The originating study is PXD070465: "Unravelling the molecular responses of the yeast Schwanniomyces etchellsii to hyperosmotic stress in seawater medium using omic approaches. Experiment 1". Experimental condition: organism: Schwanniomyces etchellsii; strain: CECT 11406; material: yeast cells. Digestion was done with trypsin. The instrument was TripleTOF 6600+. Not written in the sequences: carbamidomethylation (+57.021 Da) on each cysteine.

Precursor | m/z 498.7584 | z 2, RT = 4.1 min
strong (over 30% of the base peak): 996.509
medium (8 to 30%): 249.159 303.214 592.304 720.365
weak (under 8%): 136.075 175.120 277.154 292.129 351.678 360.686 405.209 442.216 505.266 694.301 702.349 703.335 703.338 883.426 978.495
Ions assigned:
  175.120 y1
  303.214 y2
  505.266 y4
  592.304 y5
  720.365 y6
  360.686 y6^2
  883.426 y7
  442.216 y7^2
  277.154 b2
  405.209 b3
  694.301 b6
  702.349 y6-H2O
  703.338 y6-NH3
  351.678 y6-H2O^2
  249.159 a2
  996.509 prec
  292.129 int YQ
  136.075 immonium Y
Suggested sequence: LYQSSDKR
Match confidence: very high
Other contenders: none close
Error: -1.4 ppm | Matched intensity: 97% | Bond coverage: 6 of 7 | Residues whose order the peaks leave open: S5-D6